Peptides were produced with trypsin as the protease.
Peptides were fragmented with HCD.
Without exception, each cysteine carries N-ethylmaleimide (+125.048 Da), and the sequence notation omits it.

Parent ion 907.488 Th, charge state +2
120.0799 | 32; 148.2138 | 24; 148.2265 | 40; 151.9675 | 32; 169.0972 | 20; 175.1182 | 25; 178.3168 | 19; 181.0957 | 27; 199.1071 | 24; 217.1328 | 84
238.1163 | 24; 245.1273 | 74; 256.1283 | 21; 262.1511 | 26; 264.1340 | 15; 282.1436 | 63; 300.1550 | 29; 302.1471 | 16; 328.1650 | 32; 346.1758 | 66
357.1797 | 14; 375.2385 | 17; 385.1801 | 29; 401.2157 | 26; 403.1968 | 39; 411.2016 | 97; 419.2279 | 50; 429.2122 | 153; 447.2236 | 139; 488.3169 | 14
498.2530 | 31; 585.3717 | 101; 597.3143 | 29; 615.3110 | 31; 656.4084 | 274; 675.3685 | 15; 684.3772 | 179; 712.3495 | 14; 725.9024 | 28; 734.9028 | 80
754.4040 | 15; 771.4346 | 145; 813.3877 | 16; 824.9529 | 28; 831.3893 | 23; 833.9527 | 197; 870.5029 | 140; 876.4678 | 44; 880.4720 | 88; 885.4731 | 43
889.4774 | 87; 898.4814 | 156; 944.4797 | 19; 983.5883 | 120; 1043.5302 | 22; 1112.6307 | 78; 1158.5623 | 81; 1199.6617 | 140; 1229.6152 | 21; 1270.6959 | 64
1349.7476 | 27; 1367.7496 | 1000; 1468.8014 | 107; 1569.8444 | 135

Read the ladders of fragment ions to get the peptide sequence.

The precursor is at m/z 907.488, its charge is 2+, and its neutral mass is 1812.961 Da.

From a start of water plus a proton (19.018), the y ions read from the C-terminal end:
y1 175.1182: +156.1004 = R
y2 262.1511: +87.0329 = S
y3 375.2385: +113.0874 = L/I
y4 488.3169: +113.0784 = L/I
y5 585.3717: +97.0548 = P
y6 656.4084: +71.0367 = A
y7 771.4346: +115.0262 = D
y8 870.5029: +99.0683 = V
y9 983.5883: +113.0854 = L/I
y10 1112.6307: +129.0424 = E
y11 1199.6617: +87.0310 = S
y12 1270.6959: +71.0342 = A
y13 1367.7496: +97.0537 = P
y14 1468.8014: +101.0518 = T
y15 1569.8444: +101.0430 = T
Intact peptide (MH+) less the final y ion: 244.12 = possibly F + P, or L/I + M

b ions read from the N-terminal end; the starting point is a proton (1.007):
b2 245.1273: +244.1200 = possibly F + P, or L/I + M
b3 346.1758: +101.0485 = T
b4 447.2236: +101.0478 = T
b6 615.3110: +168.0874 = possibly A + P
b8 831.3893: +216.0783 = possibly D + T, or E + S
b9 944.4797: +113.0904 = L/I
b10 1043.5302: +99.0505 = V
b11 1158.5623: +115.0321 = D
b12 1229.6152: +71.0529 = A

Sequence with mass gaps: [gap 244.1200]TTPASELVDAPLLSR. Read L as L or I.

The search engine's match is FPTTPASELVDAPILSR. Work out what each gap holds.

The gap of 244.1200 is FP, calculated 244.121.
Total: 1812.962 Da calculated, 1812.961 Da from the precursor.

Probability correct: 99%
Labelled peaks:
120.0799 → imm(F)
169.0972 → int PA
175.1182 → y1
181.0957 → int PT-H2O
199.1071 → int PT
217.1328 → a2
238.1163 → int PAS-H2O
245.1273 → b2
256.1283 → int PAS
262.1511 → y2
282.1436 → int PTT-H2O
300.1550 → int PTT
328.1650 → b3-H2O
346.1758 → b3
375.2385 → y3
419.2279 → a4
429.2122 → b4-H2O
447.2236 → b4
488.3169 → y4
498.2530 → int PASEL
585.3717 → y5
615.3110 → b6
656.4084 → y6
675.3685 → y13-H2O++
684.3772 → y13++
725.9024 → y14-H2O++
734.9028 → y14++
754.4040 → y7-NH3
771.4346 → y7
824.9529 → y16-H2O++
831.3893 → b8
833.9527 → y16++
870.5029 → y8
898.4814 → precursor-H2O++
944.4797 → b9
983.5883 → y9
1043.5302 → b10
1112.6307 → y10
1158.5623 → b11
1199.6617 → y11
1229.6152 → b12
1270.6959 → y12
1349.7476 → y13-H2O
1367.7496 → y13
1468.8014 → y14
1569.8444 → y15